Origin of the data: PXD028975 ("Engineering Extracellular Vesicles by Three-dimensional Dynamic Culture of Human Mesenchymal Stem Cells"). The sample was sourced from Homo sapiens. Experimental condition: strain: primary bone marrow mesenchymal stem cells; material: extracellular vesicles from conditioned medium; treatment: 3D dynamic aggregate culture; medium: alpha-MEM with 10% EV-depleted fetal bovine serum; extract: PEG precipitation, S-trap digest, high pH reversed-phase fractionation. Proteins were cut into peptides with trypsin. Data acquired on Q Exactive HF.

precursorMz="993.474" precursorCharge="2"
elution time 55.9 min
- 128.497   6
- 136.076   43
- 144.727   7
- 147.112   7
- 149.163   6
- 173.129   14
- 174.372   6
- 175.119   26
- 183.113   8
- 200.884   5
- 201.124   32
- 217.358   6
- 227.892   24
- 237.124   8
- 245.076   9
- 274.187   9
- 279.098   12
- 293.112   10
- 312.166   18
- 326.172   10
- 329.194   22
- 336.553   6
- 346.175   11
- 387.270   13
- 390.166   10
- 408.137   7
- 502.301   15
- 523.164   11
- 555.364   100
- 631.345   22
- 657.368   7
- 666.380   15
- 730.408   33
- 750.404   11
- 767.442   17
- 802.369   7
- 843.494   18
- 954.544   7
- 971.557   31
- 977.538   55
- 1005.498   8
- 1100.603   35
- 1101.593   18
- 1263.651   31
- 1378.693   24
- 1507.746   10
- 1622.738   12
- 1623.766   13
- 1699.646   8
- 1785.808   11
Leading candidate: VTYDEDYEQLVEDIVR
Match probability: 0.99
Calculated mass: 1984.9266 Da; Explained intensity: 52%; Bonds covered: 14 of 15; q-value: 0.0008; Source protein: Signal peptide, CUB and EGF-like domain-containing protein 3 (SCUBE3, Q8IX30); Position in protein: 914-929; Neutral mass: 1984.933 Da; Cleavage: one end was not made by the enzyme
What each peak is:
136.076	immonium Y
173.129	a2
175.119	y1
183.113	b2-H2O
201.124	b2
245.076	internal DE
274.187	y2
279.098	internal YD
293.112	internal YE
346.175	b3-H2O
387.270	y3
502.301	y4
523.164	internal YDED
631.345	y5
730.408	y6
843.494	y7
954.544	y8-NH3
971.557	y8
1100.603	y9
1263.651	y10
1378.693	y11
1507.746	y12
1622.738	y13
1785.808	y14